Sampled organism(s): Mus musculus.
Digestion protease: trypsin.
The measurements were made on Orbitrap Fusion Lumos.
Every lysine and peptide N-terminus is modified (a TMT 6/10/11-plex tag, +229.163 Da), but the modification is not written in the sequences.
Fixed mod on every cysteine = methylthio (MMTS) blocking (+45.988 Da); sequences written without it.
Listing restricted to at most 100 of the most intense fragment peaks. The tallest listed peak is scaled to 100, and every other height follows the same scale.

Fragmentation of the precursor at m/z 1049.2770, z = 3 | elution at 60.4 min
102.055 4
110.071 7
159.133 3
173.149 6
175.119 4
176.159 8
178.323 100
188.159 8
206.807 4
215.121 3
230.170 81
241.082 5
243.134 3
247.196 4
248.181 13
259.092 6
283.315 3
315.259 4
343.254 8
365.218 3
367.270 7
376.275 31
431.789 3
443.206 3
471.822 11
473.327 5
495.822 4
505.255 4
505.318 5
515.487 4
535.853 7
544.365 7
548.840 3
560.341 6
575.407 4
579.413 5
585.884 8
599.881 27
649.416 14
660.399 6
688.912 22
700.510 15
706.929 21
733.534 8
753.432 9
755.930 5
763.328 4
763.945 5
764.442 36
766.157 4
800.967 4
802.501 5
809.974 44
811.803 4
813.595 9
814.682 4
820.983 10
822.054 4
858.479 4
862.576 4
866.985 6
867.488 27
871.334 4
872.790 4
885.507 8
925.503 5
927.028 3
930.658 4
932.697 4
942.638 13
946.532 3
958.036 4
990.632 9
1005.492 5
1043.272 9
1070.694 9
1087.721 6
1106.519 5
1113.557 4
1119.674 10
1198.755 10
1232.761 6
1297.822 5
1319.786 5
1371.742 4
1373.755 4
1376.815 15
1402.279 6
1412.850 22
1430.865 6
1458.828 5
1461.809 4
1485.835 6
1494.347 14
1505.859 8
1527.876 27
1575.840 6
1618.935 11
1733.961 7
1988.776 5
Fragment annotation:
102.055	imm E
230.170	whole tag
243.134	int LE
315.259	a1
343.254	b1
367.270	y2^2+
376.275	y1
431.789	y3^2+
471.822	b4^2+
495.822	y4^2+
535.853	b5^2+
560.341	y5^2+
599.881	b6^2+
649.416	b7^2+
660.399	y7^2+
688.912	y8^2+
700.510	b2
706.929	b8^2+
733.534	y2
753.432	y9^2+
755.930	b9-NH3^2+
764.442	b9^2+
800.967	y10-H2O^2+
809.974	y10^2+
813.595	b3
820.983	b10^2+
858.479	y11-H2O^2+
862.576	y3
867.488	y11^2+
885.507	b11^2+
942.638	b4
990.632	y4
1043.272	parent-H2O^3+
1070.694	b5
1119.674	y5
1198.755	b6
1232.761	y6
1297.822	b7
1319.786	y7
1376.815	y8
1402.279	y18^2+
1412.850	b8
1505.859	y9
1527.876	b9
1618.935	y10
1733.961	y11
Best candidate: IKLEQQVDDLEGSLEQEKK, probability 99%
Calculated monoisotopic mass: 3144.8053 Da | Precursor error: +1.2 ppm | Explained intensity: 63% | Cleavages seen: 18 of 18